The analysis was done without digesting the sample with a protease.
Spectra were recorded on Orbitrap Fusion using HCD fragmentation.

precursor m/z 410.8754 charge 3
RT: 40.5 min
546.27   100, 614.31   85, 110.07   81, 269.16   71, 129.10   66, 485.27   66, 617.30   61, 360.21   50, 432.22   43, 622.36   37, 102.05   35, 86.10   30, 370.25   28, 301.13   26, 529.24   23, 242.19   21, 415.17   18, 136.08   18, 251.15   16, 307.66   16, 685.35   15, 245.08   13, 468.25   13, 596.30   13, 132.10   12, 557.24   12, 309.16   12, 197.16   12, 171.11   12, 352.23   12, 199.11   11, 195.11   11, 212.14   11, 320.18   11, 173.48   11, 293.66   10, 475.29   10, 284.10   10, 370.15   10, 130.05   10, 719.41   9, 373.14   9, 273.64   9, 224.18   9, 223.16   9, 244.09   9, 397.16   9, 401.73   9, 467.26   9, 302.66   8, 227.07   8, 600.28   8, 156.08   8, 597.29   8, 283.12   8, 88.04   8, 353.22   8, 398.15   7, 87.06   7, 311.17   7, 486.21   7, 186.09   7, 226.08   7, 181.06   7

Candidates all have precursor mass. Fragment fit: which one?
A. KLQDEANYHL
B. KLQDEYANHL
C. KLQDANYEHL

Option A, KLQDEANYHL. Matched b and y ions by option: 13 for A, 9 for B and 5 for C.

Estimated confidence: 99%
Fragment assignments: 132.10 (y1), 269.16 (y2), 432.22 (y3), 546.27 (y4), 273.64 (y4++), 617.30 (y5), 309.16 (y5++), 242.19 (b2), 370.25 (b3), 485.27 (b4), 614.31 (b5), 307.66 (b5++), 685.35 (b6), 251.15 (y2-H2O), 529.24 (y4-NH3), 600.28 (y5-NH3), 486.21 (y8-H2O++), 224.18 (b2-H2O), 352.23 (b3-H2O), 353.22 (b3-NH3), 467.26 (b4-H2O), 468.25 (b4-NH3), 596.30 (b5-H2O), 597.29 (b5-NH3), 186.09 (internal AN), 227.07 (internal DE-H2O), 244.09 (internal QD), 245.08 (internal DE), 301.13 (internal YH), 373.14 (internal QDE), 415.17 (internal NYH), 86.10 (Imm-L/I), 87.06 (Imm-N), 88.04 (Imm-D), 102.05 (Imm-E), 110.07 (Imm-H), 136.08 (Imm-Y)